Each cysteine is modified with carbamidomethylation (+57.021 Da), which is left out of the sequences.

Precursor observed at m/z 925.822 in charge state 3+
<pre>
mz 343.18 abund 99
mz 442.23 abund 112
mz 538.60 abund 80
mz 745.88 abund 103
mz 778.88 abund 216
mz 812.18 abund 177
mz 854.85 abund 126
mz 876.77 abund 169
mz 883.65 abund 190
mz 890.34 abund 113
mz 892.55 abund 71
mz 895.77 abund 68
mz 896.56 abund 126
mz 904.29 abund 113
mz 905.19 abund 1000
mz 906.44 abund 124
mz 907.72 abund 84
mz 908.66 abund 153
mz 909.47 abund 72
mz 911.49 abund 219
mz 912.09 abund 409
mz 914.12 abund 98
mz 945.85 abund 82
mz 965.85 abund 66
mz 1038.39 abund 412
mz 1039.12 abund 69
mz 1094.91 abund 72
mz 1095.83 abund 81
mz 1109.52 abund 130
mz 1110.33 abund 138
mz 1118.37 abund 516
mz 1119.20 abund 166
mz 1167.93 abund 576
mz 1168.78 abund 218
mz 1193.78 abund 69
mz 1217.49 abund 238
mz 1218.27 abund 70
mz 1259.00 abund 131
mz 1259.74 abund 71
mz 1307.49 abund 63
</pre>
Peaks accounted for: 876.77 = y15++, 1118.37 = y19++, 745.88 = y19+++, 1167.93 = y20++, 1217.49 = y21++, 812.18 = y21+++, 854.85 = y22+++, 892.55 = y23+++, 343.18 = b3, 442.23 = b4, 1307.49 = b12, 1094.91 = b19++, 1259.00 = b22++, 778.88 = y13++ or y20+++, 1038.39 = y18++ or b18++
ID: [Carbamyl]-GIEVVCGEHPVSLFDQHQITILIK, very low
Precursor neutral mass: 2774.444 Da

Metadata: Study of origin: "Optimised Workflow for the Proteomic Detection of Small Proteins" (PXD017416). Biological source: Bacillus subtilis subsp. subtilis str. 168. Recorded for this sample: strain: 168 trp+; material: cells; extract: Lys-C digest; method: LTQ Orbitrap Elite, CID. Tandem mass spectra were obtained by CID. The fragment scans are low resolution (about ±0.5 m/z).